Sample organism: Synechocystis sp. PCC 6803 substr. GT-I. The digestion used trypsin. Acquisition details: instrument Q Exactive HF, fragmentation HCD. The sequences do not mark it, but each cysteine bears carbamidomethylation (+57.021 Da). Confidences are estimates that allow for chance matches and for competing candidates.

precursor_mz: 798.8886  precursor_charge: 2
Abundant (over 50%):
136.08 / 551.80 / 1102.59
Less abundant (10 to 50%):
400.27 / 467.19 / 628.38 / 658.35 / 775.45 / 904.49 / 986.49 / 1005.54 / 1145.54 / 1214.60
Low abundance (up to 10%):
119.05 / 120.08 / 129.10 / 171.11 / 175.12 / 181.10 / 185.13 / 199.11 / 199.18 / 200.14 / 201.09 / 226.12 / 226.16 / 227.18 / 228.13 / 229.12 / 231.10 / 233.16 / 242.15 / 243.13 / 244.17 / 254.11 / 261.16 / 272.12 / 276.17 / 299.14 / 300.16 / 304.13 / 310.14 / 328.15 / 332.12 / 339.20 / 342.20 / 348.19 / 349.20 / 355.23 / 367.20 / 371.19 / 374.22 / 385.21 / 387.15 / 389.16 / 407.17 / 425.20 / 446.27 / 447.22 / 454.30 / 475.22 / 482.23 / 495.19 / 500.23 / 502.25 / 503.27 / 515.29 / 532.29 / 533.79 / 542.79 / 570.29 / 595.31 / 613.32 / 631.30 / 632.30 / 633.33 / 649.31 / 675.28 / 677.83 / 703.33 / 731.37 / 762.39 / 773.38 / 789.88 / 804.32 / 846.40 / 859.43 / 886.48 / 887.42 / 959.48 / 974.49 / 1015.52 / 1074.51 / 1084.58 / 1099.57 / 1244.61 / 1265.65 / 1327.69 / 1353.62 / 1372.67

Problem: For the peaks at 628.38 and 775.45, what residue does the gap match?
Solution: The observed gap, 147.07, agrees with the residue mass of phenylalanine (F), 147.07.

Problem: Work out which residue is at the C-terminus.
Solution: Residue: lysine (K).

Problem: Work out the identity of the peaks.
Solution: 244.17 -> y2, 400.27 -> y3, 515.29 -> y4, 628.38 -> y5, 775.45 -> y6, 904.49 -> y7, 1005.54 -> y8, 503.27 -> y8++, 1102.59 -> y9, 551.80 -> y9++, 1265.65 -> y10, 633.33 -> y10++, 332.12 -> b3, 495.19 -> b4, 1353.62 -> b11, 129.10 -> y1-H2O, 226.16 -> y2-H2O, 886.48 -> y7-H2O, 1084.58 -> y9-H2O, 542.79 -> y9-H2O++, 675.28 -> b6-H2O, 804.32 -> b7-H2O, 304.13 -> a3, 467.19 -> a4, 789.88 -> precursor-H2O++, 171.11 -> PT-CO internal, 181.10 -> PT-H2O internal, 199.11 -> PT internal, 229.12 -> ID internal, 231.10 -> TE internal, 233.16 -> FI-CO internal, 261.16 -> FI internal, 310.14 -> PTE-H2O internal, 328.15 -> PTE internal, 475.22 -> PTEF internal, 532.29 -> FIDR internal, 703.33 -> PTEFID internal, 120.08 -> Imm-F, 136.08 -> Imm-Y

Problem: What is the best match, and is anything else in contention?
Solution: {"(pyro)-QGYYPTEFIDRPK": "confident, 99%"}

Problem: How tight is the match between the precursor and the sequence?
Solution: Using the theoretical m/z of 798.8883, one obtains an error of +0.4 ppm.

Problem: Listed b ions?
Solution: b3, b4 and b11.

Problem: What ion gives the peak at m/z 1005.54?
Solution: Ion y8 is the peak at m/z 1005.54: the last 8 residues (TEFIDRPK), charge 1+.